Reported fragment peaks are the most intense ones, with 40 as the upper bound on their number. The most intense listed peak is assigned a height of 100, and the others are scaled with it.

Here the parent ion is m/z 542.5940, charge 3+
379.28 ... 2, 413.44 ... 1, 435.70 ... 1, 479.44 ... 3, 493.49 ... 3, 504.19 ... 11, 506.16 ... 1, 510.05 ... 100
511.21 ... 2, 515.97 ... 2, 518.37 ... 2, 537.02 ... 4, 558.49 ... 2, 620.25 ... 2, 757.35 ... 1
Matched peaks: 620.25: y5, 757.35: y6 +H, 379.28: y6^2+, 479.44: y8^2+ +SL, 558.49: y10^2+ +SA, 504.19: b8^2+, 510.05: parent-98^3+
Match: [TMT6plex]-GGS[Phospho]SASLHNSLMR, probability 0.80 / [TMT6plex]-GGSSAS[Phospho]LHNSLMR, probability 0.10 / [TMT6plex]-GGSS[Phospho]ASLHNSLMR, probability 0.05
Protein: Sodium/potassium/calcium exchanger 2 (Slc24a2, Q8BUN9)
Position in protein: 332-344
Organism: Mus musculus

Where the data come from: The sample material stems from Mus musculus. Recorded for this sample: material: striatum; treatment: L-DOPA; extract: phosphopeptide enrichment (Fe-NTA). The digestion used trypsin. Instrument = Orbitrap Fusion; fragmentation = CID. Fragments were measured at unit resolution, so match them within 0.5 m/z.